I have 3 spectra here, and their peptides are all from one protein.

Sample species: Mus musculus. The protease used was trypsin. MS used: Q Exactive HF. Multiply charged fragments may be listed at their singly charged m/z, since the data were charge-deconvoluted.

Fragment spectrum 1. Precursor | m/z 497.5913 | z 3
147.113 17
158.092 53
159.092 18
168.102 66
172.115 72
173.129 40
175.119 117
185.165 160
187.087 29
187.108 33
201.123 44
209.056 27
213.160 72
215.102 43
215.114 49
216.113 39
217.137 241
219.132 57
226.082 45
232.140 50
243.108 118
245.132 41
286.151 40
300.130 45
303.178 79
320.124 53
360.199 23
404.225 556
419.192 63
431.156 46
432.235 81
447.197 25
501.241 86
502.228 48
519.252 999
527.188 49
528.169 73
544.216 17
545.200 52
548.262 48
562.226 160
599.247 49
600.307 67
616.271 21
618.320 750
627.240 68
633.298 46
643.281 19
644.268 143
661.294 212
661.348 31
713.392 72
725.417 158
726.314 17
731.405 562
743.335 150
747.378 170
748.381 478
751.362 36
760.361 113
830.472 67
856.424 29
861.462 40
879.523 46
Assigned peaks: 519.25 = y5 | 618.32 = y6 | 731.41 = y7 | 404.23 = y4 | 661.29 = b6 | 562.23 = b5 | 185.17 = internal VL-CO | 743.34 = b7-NH3 | 644.27 = b6-NH3 | 243.11 = b2 | 175.12 = y1 | 760.36 = b7 | 501.24 = y5-H2O | 303.18 = y3 | 213.16 = internal VL | 713.39 = y7-H2O | 830.47 = y8 | 600.31 = y6-H2O | 419.19 = internal GFDV | 158.09 = y1-NH3 | 320.12 = internal GFD | 545.20 = b5-NH3 | 232.14 = y2 | 215.11 = a2 | 502.23 = y5-NH3 | 633.30 = a6 | 226.08 = b2-NH3 | 300.13 = b3 | 215.10 = internal DV | 286.15 = y3-NH3 | 187.11 = internal DV-CO | 856.42 = b8-NH3 | 447.20 = b4 | 643.28 = b6-H2O | 544.22 = b5-H2O
Ranked matches:
1. NQGFDVVLVDTAGR [very strong, 99%]

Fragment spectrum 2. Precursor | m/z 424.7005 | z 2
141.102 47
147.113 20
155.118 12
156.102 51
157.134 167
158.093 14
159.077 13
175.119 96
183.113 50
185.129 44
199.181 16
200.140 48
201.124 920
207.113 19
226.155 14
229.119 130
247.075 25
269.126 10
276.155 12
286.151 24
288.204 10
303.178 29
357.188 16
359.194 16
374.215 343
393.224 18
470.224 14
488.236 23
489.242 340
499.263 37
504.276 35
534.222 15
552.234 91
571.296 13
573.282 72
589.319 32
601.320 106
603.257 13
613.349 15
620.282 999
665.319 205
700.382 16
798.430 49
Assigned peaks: 620.28 = y5 | 201.12 = a2 | 374.22 = y3 | 489.24 = y4 | 229.12 = b2 | 175.12 = y1 | 303.18 = y2 | 247.08 = internal MD | 286.15 = y2-NH3 | 357.19 = y3-NH3 | 158.09 = y1-NH3 | 603.26 = y5-NH3
Ranked matches:
1. DIMDAQR [very strong, 99%]

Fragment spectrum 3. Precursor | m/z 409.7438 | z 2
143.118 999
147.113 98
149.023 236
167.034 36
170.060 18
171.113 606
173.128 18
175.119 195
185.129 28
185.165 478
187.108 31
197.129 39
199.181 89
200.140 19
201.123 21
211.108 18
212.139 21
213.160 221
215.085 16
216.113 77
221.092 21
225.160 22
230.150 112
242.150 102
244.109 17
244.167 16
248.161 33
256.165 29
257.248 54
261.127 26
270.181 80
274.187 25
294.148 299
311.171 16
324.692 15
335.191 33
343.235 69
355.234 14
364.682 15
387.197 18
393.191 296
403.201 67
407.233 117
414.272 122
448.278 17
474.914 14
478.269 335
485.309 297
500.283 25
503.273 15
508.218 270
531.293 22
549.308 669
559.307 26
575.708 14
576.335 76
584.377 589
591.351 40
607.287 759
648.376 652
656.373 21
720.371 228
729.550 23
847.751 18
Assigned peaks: 143.12 = a2 | 549.31 = y5 | 648.38 = y6 | 171.11 = b2 | 584.38 = y6-CH4SO | 478.27 = y4 | 294.15 = y2 | 485.31 = y5-CH4SO | 414.27 = y4-CH4SO | 407.23 = y3 | 230.15 = y2-CH4SO | 242.15 = internal VAA | 147.11 = y1 | 270.18 = b3 | 343.24 = y3-CH4SO | 403.20 = internal AALM(ox) | 256.17 = internal AAL | 185.13 = internal AL | 261.13 = internal LM(ox) | 324.69 = y6 2+ | 355.23 = internal VAAL
Ranked matches:
1. AVVAALM(ox)K [very strong, 99%]

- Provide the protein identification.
  Signal recognition particle receptor subunit alpha (Srpra, Q9DBG7).

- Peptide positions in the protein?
  DIMDAQR (406-412), NQGFDVVLVDTAGR (509-522), AVVAALMK (628-635).

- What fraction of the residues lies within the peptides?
  The peptides include 29 of the 636 residues of the protein (5%).